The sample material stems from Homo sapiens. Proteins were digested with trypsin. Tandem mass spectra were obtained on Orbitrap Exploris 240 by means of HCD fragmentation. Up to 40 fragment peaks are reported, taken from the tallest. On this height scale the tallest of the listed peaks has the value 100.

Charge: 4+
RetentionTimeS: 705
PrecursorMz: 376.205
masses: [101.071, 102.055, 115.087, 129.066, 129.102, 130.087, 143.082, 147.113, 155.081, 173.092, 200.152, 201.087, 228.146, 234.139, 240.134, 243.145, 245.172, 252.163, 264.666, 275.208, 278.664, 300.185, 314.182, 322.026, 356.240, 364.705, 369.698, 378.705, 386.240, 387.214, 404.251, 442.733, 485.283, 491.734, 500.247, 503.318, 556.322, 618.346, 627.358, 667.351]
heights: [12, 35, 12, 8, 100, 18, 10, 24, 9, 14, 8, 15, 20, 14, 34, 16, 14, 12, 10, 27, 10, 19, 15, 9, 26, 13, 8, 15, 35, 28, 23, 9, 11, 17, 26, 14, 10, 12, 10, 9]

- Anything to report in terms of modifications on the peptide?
  No, nothing to report.

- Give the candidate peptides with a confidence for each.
  1. RAKEAAEQDVEKK (prob. 99%)

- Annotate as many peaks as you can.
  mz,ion
101.071,Q immonium
102.055,E immonium
115.087,int. AA-CO
129.102,y1-H2O
130.087,y1-NH3
143.082,int. AA
147.113,y1
173.092,int. EA-CO
200.152,a2
201.087,int. EA
228.146,b2
234.139,b4-H2O 2+
243.145,b4 2+
252.163,y4 2+
275.208,y2
278.664,b5 2+
314.182,b6 2+
356.240,b3
369.698,b7-H2O 2+
378.705,b7 2+
386.240,y3-H2O
404.251,y3
442.733,b8 2+
485.283,b4
491.734,b9-NH3 2+
500.247,b9 2+
503.318,y4
556.322,b5
618.346,y5
627.358,b6

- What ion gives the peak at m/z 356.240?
  m/z 356.240: b3, the first 3 residues (RAK), charge 1+.